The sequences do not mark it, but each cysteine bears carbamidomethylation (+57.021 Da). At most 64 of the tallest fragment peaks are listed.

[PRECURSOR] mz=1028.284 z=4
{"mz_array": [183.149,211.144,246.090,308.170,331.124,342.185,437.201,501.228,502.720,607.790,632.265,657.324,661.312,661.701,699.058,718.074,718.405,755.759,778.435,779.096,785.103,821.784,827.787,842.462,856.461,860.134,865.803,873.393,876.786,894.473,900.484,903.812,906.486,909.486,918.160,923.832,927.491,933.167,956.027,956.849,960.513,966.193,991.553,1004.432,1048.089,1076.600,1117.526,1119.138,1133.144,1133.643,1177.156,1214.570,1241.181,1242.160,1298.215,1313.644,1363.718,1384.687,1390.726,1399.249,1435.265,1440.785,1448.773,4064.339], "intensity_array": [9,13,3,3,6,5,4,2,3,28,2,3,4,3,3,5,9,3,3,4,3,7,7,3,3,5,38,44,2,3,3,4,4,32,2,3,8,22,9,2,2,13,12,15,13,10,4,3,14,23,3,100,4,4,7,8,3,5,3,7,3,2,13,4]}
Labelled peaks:
661.312 y(5)
873.393 y(7)
437.201 y(7)^2
1004.432 y(8)
502.720 y(8)^2
1117.526 y(9)
1214.570 y(10)
607.790 y(10)^2
1313.644 y(11)
657.324 y(11)^2
1384.687 y(12)
308.170 b(3)
778.435 b(13)^2
842.462 b(14)^2
906.486 b(15)^2
956.027 b(16)^2
991.553 b(17)^2
1048.089 b(18)^2
699.058 b(18)^3
1076.600 b(19)^2
718.074 b(19)^3
1133.144 b(20)^2
755.759 b(20)^3
1241.181 b(22)^2
827.787 b(22)^3
1298.215 b(23)^2
865.803 b(23)^3
1363.718 b(24)^2
909.486 b(24)^3
1399.249 b(25)^2
933.167 b(25)^3
1448.773 b(26)^2
966.193 b(26)^3
1390.726 b(25)-17^2
183.149 int(PL-28)
211.144 int(PL)
246.090 int(NM)
331.124 int(SEN)
342.185 int(PLM)
718.405 b(19)^3 M+1
1133.643 b(20)^2 M+1
Best candidate: IGHLKEEITQRHIQQVALGISENMAVPLMPDQQEEK 99%
Modified residues: none
Chemical formula: C177H293N51O57S2
Share of listed intensity explained: 87%
Bonds covered: 18 of 35
Organism: Homo sapiens
Precursor neutral mass: 4109.107 Da

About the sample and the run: Sample source (organism): Homo sapiens. Proteolytic enzyme: trypsin. Which fragmentation method? HCD.